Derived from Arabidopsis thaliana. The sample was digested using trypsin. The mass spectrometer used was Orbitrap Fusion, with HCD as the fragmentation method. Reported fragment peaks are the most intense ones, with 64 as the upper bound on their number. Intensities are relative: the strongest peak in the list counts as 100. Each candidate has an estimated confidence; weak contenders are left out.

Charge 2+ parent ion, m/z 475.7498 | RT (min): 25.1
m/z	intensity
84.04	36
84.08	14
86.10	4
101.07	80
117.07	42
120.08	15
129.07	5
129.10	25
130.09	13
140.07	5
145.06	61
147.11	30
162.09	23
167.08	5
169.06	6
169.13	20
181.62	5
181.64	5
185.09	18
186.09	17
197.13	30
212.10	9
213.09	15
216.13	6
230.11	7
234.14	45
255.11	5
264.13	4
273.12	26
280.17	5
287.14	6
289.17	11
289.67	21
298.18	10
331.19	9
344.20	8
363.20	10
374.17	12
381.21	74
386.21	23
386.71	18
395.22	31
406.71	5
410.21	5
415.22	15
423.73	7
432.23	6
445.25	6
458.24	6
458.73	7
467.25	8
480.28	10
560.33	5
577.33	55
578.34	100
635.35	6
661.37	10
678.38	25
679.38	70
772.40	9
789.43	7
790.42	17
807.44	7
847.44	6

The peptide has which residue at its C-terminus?
Lysine, K.

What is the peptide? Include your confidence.
* SGQTPVFSK (99%)

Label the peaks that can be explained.
147.11 y1, 234.14 y2, 381.21 y3, 480.28 y4, 577.33 y5, 289.17 y5++, 678.38 y6, 432.23 y8++, 145.06 b2, 273.12 b3, 374.17 b4, 129.10 y1-H2O, 130.09 y1-NH3, 216.13 y2-H2O, 363.20 y3-H2O, 280.17 y5-H2O++, 255.11 b3-H2O, 117.07 a2, 287.14 internal-GQT, 298.18 internal-TPV, 344.20 internal-PVF, 445.25 internal-TPVF, 84.04 immonium Q-NH3, 84.08 immonium K-NH3, 101.07 immonium Q, 120.08 immonium F